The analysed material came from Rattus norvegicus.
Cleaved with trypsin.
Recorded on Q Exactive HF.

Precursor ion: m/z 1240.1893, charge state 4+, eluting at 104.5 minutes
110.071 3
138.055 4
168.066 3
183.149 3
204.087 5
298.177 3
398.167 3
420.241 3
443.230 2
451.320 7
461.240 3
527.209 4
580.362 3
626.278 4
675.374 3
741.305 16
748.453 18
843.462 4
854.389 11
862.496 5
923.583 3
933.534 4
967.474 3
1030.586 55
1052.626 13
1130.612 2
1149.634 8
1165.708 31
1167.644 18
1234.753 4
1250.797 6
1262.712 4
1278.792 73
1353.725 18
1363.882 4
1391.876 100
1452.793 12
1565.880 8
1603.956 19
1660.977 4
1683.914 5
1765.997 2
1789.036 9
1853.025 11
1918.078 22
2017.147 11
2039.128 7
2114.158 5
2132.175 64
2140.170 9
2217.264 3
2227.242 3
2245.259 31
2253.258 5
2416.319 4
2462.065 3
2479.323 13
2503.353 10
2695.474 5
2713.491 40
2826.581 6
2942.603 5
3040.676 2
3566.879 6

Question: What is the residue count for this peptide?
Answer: A total of 37 residues.

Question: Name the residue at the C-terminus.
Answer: Lysine, written K.

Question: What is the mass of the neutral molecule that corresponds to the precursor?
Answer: 4956.728 Da = 4 × (m/z − 1.00728).

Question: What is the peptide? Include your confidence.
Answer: (tmtpro)-DK(tmtpro)AELILPN(deam)GQEVDIPISYLTSVSSLIVWHPANPAEK(tmtpro)
Est. probability: 98%

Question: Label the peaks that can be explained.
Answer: 110.071: immonium H, 298.177: internal-PIS, 398.167: internal-PN(deam)GQ, 420.241: b1, 451.320: y1, 461.240: internal-PISY, 527.209: internal-PN(deam)GQE, 580.362: y2, 626.278: internal-PN(deam)GQEV, 675.374: internal-PISYLT, 748.453: y4, 862.496: y5, 923.583: b3, 933.534: y6, 1030.586: y7, 1052.626: b4, 1149.634: y8-H2O, 1165.708: b5, 1167.644: y8, 1250.797: a6, 1262.712: b18-H2O^2, 1278.792: b6, 1353.725: y9, 1363.882: a7, 1391.876: b7, 1452.793: y10, 1565.880: y11, 1603.956: b9, 1660.977: b10, 1765.997: y13, 1789.036: b11, 1853.025: y14, 1918.078: b12, 2017.147: b13, 2039.128: y16, 2114.158: b14-H2O, 2132.175: b14, 2140.170: y17, 2217.264: a15, 2227.242: b15-H2O, 2245.259: b15, 2253.258: y18, 2416.319: y19, 2503.353: y20, 2695.474: y22-H2O, 2713.491: y22, 2826.581: y23, 3040.676: y25, 3566.879: y30